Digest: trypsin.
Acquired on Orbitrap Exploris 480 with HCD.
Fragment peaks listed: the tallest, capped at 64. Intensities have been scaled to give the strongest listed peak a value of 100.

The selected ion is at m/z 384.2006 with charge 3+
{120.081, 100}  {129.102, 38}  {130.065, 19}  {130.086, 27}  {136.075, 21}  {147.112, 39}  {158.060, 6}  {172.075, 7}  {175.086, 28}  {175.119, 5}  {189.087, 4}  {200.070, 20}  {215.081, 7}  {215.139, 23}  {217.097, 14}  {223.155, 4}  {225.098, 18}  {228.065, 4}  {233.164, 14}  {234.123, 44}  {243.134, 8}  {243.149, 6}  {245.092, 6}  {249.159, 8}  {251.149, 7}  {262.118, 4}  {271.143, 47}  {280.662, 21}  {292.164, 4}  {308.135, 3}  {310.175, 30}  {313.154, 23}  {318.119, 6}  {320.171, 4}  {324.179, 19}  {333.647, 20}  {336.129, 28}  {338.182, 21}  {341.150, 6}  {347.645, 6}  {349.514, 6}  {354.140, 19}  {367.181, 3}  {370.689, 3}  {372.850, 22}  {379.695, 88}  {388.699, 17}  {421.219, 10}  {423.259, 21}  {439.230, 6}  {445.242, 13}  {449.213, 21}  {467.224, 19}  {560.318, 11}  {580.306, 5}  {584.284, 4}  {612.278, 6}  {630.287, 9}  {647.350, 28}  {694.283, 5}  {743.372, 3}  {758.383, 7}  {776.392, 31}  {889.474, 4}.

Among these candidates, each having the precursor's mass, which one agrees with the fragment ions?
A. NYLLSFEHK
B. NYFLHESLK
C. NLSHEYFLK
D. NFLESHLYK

D, namely NFLESHLYK. Matches among the b and y ions: 1 for A, 1 for B, 1 for C and 12 for D.

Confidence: 99%
What each peak is:
120.08 → Imm-F
129.10 → y1-H2O
130.09 → y1-NH3
136.08 → Imm-Y
147.11 → y1
215.14 → LE-CO internal
223.16 → HL-CO internal
225.10 → SH internal
234.12 → a2
243.13 → LE internal
245.09 → b2-NH3
251.15 → HL internal
262.12 → b2
280.66 → y4++
292.16 → y2-H2O
310.18 → y2
320.17 → SHL-H2O internal
324.18 → y5++
336.13 → ESH-H2O internal
338.18 → SHL internal
354.14 → ESH internal
379.70 → y6-H2O++
388.70 → y6++
423.26 → y3
445.24 → y7++
467.22 → LESH internal
560.32 → y4
647.35 → y5
758.38 → y6-H2O
776.39 → y6
889.47 → y7